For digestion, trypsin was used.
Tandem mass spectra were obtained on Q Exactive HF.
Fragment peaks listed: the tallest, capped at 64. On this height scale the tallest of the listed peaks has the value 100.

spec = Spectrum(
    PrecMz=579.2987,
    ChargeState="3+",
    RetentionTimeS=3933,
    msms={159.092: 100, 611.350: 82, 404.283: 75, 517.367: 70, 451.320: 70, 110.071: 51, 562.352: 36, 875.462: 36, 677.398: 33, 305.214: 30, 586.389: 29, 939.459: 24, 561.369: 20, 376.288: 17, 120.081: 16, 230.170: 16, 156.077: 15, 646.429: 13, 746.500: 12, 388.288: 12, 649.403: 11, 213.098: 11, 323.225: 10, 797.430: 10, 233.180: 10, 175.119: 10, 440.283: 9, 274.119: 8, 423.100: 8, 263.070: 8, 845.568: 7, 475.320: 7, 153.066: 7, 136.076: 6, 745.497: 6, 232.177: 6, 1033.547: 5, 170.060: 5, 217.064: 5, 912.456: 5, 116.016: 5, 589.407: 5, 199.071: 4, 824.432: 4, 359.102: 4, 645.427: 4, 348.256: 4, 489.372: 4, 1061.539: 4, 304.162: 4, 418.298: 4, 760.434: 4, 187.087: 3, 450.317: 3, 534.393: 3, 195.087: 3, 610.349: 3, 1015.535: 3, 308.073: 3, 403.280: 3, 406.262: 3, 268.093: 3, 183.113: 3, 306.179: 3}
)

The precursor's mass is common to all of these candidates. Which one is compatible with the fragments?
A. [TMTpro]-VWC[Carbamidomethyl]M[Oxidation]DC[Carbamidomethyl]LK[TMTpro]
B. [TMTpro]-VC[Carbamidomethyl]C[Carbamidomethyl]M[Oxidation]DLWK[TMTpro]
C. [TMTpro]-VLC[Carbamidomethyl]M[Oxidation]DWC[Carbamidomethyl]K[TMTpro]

Candidate C: [TMTpro]-VLC[Carbamidomethyl]M[Oxidation]DWC[Carbamidomethyl]K[TMTpro]. Matched b and y ion counts: 2 for A, 2 for B and 10 for C.

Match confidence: 99%
Fragment matches:
y1 451.320
y2 611.350
y2++ 306.179
y3 797.430
y4 912.456
b1 404.283
b2 517.367
b3 677.398
b4 824.432
b5 939.459
b4-CH4SO 760.434
b5-CH4SO 875.462
b6-CH4SO 1061.539
a1 376.288
a2 489.372
a3 649.403
internal M[Oxidation]D 263.070
internal LC[Carbamidomethyl] 274.119
internal C[Carbamidomethyl]M[Oxidation] 308.073
internal C[Carbamidomethyl]M[Oxidation]D 423.100
imm(W) 159.092
intact tag 305.214